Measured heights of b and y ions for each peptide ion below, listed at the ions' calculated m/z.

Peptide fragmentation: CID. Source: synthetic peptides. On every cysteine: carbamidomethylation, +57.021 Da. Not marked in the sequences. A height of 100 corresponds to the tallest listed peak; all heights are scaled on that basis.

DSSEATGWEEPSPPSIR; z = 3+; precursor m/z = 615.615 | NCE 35
175.1190 | 1 y1; 203.0663 | 1 b2; 236.6475 | 1 y4++; 285.1739 | 52 y5++; 288.2030 | 2 y2; 290.0983 | 1 b3
328.6899 | 3 y6++; 375.2350 | 3 y3; 377.2163 | 100 y7++; 419.1409 | 3 b4; 441.7376 | 7 y8++; 472.2878 | 21 y4
490.1780 | 2 b5; 506.2589 | 3 y9++; 569.3406 | 58 y5; 591.2256 | 5 b6; 599.2986 | 24 y10++; 627.8093 | 3 y11++
648.2471 | 2 b7; 656.3726 | 15 y6; 678.3331 | 10 y12++; 753.4254 | 43 y7; 821.8890 | 6 y15++; 834.3264 | 4 b8
865.4050 | 1 y16++; 882.4680 | 3 y8; 963.3690 | 4 b9; 1011.5106 | 1 y9; 1092.4116 | 24 b10; 1189.4644 | 1 b11
1276.4965 | 7 b12

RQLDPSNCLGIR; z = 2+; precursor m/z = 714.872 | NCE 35
285.1670 | 1 b2; 288.2030 | 1 y2; 345.2245 | 1 y3; 349.1850 | 1 b6++; 366.6947 | 1 y6++; 398.2510 | 2 b3
406.2065 | 1 b7++; 410.2107 | 1 y7++; 458.3085 | 1 y4; 486.2218 | 5 b8++; 513.2780 | 82 b4; 516.2505 | 1 y9++
542.7639 | 17 b9++; 571.2746 | 2 b10++; 610.3307 | 2 b5; 618.3392 | 2 y5; 697.3628 | 25 b6; 732.3821 | 1 y6
811.4057 | 1 b7; 819.4141 | 1 y7; 916.4669 | 100 y8; 971.4363 | 51 b8; 1031.4939 | 2 y9; 1084.5204 | 10 b9
1141.5419 | 1 b10; 1144.5779 | 1 y10; 1254.6260 | 3 b11; 1272.6365 | 3 y11

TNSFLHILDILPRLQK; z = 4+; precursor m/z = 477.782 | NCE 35
147.1128 | 1 y1; 182.1237 | 1 y4+++; 216.0979 | 7 b2; 252.1693 | 1 y6+++; 275.1714 | 1 y2; 303.1299 | 2 b3
321.2083 | 1 y5++; 328.2063 | 1 y8+++; 350.6743 | 1 b6++; 365.9010 | 1 y9+++; 377.7503 | 3 y6++; 388.2554 | 5 y3
403.5957 | 3 y10+++; 407.2163 | 2 b7++; 434.2924 | 18 y7++; 449.2820 | 20 y11+++; 450.1983 | 11 b4; 463.7584 | 18 b8++
486.9767 | 15 y12+++; 491.8058 | 6 y8++; 521.2719 | 2 b9++; 535.9995 | 10 y13+++; 545.3190 | 1 b14+++; 548.3478 | 10 y9++
563.2824 | 1 b5; 565.0102 | 100 y14+++; 577.8138 | 1 b10++; 588.0052 | 6 b15+++; 603.0245 | 20 y15+++; 604.8899 | 8 y10++
634.3559 | 1 b11++; 641.4093 | 4 y5; 673.4194 | 3 y11++; 700.3413 | 1 b6; 754.4934 | 1 y6; 813.4254 | 1 b7
817.4749 | 1 b14++; 867.5775 | 1 y7; 982.6044 | 1 y8; 1095.6885 | 1 y9; 1154.6205 | 1 b10

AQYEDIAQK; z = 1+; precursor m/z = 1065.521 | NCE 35
346.2085 | 47 y3; 363.1663 | 11 b3; 459.2926 | 94 y4; 492.2089 | 14 b4; 574.3195 | 71 y5; 607.2358 | 39 b5
703.3621 | 58 y6; 720.3199 | 77 b6; 791.3570 | 100 b7; 866.4254 | 83 y7; 919.4156 | 43 b8; 994.4840 | 2 y8

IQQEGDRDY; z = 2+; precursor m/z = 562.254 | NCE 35
182.0812 | 2 y1; 242.1499 | 39 b2; 297.1081 | 4 y2; 313.1324 | 1 y5++; 370.2085 | 11 b3; 377.6537 | 1 y6++
414.2039 | 2 b7++; 441.6830 | 5 y7++; 453.2092 | 9 y3; 471.7174 | 25 b8++; 499.2511 | 11 b4; 505.7123 | 15 y8++
556.2725 | 1 b5; 568.2361 | 2 y4; 625.2576 | 28 y5; 671.2995 | 3 b6; 754.3002 | 29 y6; 827.4006 | 7 b7
882.3588 | 100 y7; 942.4276 | 4 b8; 1010.4174 | 2 y8

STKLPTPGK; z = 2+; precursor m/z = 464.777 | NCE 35
147.1128 | 3 y1; 189.0870 | 7 b2; 204.1343 | 5 y2; 250.1474 | 1 y5++; 264.1630 | 1 b5++; 301.1870 | 56 y3
306.6894 | 1 y6++; 314.6869 | 1 b6++; 317.1819 | 16 b3; 363.2133 | 1 b7++; 370.7369 | 68 y7++; 391.7240 | 1 b8++
402.2347 | 8 y4; 421.2607 | 9 y8++; 430.2660 | 71 b4; 499.2875 | 100 y5; 527.3188 | 3 b5; 612.3715 | 70 y6
628.3665 | 26 b6; 725.4192 | 2 b7; 740.4665 | 29 y7; 782.4407 | 5 b8; 841.5142 | 1 y8